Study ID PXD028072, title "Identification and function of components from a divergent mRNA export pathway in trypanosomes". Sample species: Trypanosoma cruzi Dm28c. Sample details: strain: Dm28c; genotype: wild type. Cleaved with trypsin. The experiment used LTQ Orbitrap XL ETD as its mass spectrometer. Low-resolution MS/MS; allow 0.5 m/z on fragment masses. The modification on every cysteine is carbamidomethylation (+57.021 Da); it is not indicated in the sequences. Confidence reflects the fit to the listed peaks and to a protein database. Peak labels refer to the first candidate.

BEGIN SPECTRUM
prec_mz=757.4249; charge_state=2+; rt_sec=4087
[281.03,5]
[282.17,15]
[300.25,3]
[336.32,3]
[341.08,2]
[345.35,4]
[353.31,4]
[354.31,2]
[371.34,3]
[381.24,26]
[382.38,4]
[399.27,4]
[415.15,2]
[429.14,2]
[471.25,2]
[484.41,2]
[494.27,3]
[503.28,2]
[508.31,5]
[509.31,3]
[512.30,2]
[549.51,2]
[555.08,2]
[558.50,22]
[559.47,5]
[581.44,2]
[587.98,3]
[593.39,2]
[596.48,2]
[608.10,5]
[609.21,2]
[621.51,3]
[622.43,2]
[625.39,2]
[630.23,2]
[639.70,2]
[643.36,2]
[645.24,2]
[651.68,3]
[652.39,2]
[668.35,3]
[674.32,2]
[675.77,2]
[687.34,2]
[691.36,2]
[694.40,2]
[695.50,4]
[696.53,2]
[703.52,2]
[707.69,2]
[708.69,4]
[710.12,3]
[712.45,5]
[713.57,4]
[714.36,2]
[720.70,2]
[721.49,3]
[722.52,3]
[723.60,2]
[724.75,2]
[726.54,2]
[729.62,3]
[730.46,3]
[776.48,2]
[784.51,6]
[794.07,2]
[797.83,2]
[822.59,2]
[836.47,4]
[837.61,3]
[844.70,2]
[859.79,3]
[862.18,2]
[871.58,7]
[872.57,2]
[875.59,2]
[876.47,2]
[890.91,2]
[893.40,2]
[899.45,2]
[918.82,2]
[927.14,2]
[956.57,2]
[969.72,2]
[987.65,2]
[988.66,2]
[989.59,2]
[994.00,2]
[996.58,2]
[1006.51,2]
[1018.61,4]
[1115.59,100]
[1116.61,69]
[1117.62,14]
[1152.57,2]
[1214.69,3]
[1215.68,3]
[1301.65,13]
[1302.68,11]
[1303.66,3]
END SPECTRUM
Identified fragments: 345.35 = y3 +GIR; 508.31 = y4 +Y; 621.51 = y5 +L; 784.51 = y6 +Y; 871.58 = y7 +S; 1018.61 = y8 +F; 1115.59 = y9 +P; 558.50 = y9²⁺; 1214.69 = y10 +V; 1301.65 = y11 +S; 300.25 = b3 +VIS; 399.27 = b4 +V; 730.46 = b7 +PFS; 1006.51 = b9 +YL; 282.17 = b3-H2O; 381.24 = b4-H2O; 625.39 = b6-H2O; 712.45 = b7-H2O; 875.59 = b8-H2O; 371.34 = a4; 382.38 = b4-H2O+i; 622.43 = y5+i; 872.57 = y7+i; 876.47 = b8-H2O+i; 1116.61 = y9+i; 1215.68 = y10+i; 1302.68 = y11+i
Ranking:
  VISVPFSYLYGIR - 0.99
Chemical formula: C74H112N16O18
Explained intensity: 64%
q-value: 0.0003
Protein: Lanosterol synthase (TCDM_01843, V5DPI3)
Protein positions: 394-406
Organism: Trypanosoma cruzi
Neutral mass: 1512.835 Da
Order taken from the database: V1-I2, G11-R13